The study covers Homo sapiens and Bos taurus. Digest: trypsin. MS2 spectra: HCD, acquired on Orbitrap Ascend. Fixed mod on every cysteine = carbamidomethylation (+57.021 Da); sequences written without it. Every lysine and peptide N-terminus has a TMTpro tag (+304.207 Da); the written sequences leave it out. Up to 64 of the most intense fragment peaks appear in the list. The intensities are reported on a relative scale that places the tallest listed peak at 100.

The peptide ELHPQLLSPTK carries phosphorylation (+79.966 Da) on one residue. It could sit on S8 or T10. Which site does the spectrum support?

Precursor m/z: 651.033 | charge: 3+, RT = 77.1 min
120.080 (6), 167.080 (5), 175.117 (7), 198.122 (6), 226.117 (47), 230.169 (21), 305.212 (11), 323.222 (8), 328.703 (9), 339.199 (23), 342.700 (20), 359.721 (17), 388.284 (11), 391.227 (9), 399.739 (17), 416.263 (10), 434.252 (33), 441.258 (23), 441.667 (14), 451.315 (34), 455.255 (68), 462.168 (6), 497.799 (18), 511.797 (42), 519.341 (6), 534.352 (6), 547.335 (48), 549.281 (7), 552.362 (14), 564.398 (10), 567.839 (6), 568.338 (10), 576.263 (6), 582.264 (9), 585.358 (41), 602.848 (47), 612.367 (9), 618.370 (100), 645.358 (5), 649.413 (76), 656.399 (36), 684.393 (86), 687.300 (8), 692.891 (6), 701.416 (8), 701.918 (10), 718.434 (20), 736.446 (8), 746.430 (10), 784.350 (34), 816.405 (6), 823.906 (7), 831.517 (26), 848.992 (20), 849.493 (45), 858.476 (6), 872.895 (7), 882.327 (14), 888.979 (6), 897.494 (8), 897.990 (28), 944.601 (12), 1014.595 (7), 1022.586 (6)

The observation of y2+ at 552.362 and y3+ at 649.413 is consistent with S8 and inconsistent with T10. S8 carries the modification: ELHPQLLS[Phospho]PTK.

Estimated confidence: almost certain, 99%
Ions assigned: 198.122 internal PQ-CO; 226.117 internal PQ; 305.212 intact tag; 339.199 internal PQL; 342.700 b3++; 359.721 y4-H3PO4++; 391.227 b4++; 416.263 y5-H3PO4++; 434.252 b1+; 451.315 y1+; 455.255 b5++; 511.797 b6++; 519.341 a2+; 534.352 y2-H2O+; 547.335 b2+; 552.362 y2+; 568.338 b7++; 585.358 y8-H3PO4++; 602.848 b8-H3PO4++; 618.370 prec-H3PO4+++; 645.358 prec-NH3+++; 649.413 y3+; 656.399 a3+; 684.393 b3+; 718.434 y4-H3PO4+; 816.405 y4+; 831.517 y5-H3PO4+; 944.601 y6-H3PO4+; 1022.586 b6+